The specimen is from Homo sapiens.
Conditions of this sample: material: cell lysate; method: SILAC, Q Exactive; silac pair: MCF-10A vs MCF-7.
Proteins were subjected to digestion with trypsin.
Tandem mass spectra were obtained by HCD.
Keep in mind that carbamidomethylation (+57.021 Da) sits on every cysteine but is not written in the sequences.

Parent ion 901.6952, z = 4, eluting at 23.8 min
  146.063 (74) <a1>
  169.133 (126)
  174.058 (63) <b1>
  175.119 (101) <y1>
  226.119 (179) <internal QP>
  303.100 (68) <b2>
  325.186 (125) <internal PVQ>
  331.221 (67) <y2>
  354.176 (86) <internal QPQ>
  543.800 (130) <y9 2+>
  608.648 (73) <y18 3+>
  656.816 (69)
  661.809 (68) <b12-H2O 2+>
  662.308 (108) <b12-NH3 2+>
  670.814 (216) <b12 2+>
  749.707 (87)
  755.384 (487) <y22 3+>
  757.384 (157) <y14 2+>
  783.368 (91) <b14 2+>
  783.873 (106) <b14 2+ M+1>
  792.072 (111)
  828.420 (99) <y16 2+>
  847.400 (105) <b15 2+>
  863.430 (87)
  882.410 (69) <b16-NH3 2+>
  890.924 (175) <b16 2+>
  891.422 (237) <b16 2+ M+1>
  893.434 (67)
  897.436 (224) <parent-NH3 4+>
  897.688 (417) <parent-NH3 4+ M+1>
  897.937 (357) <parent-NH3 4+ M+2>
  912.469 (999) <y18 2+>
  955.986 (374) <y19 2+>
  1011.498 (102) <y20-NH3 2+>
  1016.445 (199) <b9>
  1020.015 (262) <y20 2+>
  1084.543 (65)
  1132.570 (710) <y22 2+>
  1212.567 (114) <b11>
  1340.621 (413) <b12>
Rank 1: [+42.0106]-MEEGGRDKAPVQPQQSPAAAPGGTDEKPSGKERR - 90%
Modifications: acetylation on the N-terminus
Elemental formula: C148H243N49O54S
Error: +0.6 ppm
Explained intensity: 92%
Bond coverage: 13 of 33
Protein: 26S proteasome non-ATPase regulatory subunit 2 (PSMD2, Q13200)